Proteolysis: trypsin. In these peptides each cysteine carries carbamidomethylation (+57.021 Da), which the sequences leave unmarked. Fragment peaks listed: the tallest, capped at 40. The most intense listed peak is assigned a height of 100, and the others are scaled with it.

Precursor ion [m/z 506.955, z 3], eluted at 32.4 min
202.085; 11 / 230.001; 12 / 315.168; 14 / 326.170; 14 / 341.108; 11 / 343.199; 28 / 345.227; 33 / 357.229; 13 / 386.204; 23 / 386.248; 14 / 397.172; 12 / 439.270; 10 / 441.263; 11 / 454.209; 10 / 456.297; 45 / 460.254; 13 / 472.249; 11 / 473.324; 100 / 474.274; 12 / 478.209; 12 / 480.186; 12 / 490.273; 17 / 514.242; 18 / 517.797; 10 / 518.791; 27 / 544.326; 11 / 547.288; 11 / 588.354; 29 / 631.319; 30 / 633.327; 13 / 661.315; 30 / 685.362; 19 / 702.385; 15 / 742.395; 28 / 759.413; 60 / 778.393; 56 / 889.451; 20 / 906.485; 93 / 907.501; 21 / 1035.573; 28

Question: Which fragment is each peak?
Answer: 473.324 -> y4 | 906.485 -> y8 | 759.413 -> y7 | 456.297 -> y4-NH3 | 588.354 -> y5 | 742.395 -> y7-NH3 | 343.199 -> int KDV | 386.204 -> b4 | 889.451 -> y8-NH3 | 685.362 -> y6-NH3 | 490.273 -> int DVKF | 702.385 -> y6 | 315.168 -> int AKD | 517.797 -> y9 2+

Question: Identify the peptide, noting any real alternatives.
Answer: AAKDVKFGNDARVK
Assignment confidence: 99%

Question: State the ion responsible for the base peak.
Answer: m/z 473.324 is y4: the last 4 residues (ARVK), charge 1+.

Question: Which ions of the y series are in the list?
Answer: y4, y5, y6, y7, y8 and y9.

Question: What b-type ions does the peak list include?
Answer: b4.

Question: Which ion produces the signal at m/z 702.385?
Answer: m/z 702.385 corresponds to y6, i.e. the last 6 residues (NDARVK), charge 1+.